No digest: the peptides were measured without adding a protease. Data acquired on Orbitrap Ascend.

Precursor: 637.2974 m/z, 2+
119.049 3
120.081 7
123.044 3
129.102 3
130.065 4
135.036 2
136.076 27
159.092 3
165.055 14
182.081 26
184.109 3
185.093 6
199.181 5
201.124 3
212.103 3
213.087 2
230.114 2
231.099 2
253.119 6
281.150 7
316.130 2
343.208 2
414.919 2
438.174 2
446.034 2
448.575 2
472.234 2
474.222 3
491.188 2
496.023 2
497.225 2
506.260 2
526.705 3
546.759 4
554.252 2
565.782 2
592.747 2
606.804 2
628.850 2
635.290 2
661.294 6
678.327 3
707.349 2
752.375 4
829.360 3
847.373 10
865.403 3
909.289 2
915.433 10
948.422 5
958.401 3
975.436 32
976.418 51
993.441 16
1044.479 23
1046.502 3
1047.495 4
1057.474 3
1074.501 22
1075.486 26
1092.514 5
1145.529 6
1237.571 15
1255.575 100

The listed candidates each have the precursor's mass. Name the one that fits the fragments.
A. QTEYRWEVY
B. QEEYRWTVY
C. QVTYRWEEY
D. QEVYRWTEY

QTEYRWEVY, choice A.

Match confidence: secure, 99%
Fragment assignments: imm. Y = 136.08; imm. W = 159.09; y(1) = 182.08; b(2)-H2O = 212.10; b(2)-NH3 = 213.09; b(2) = 230.11; internal TE = 231.10; y(2) = 281.15; internal WE = 316.13; internal RWE = 472.23; b(7)^2 = 497.23; b(8)^2 = 546.76; internal EYRW = 635.29; b(5)-NH3 = 661.29; b(5) = 678.33; y(5) = 752.38; b(6)-NH3 = 847.37; y(6) = 915.43; b(7)-H2O = 975.44; b(7)-NH3 = 976.42; b(7) = 993.44; y(7) = 1044.48; b(8)-H2O = 1074.50; b(8)-NH3 = 1075.49; b(8) = 1092.51; y(8) = 1145.53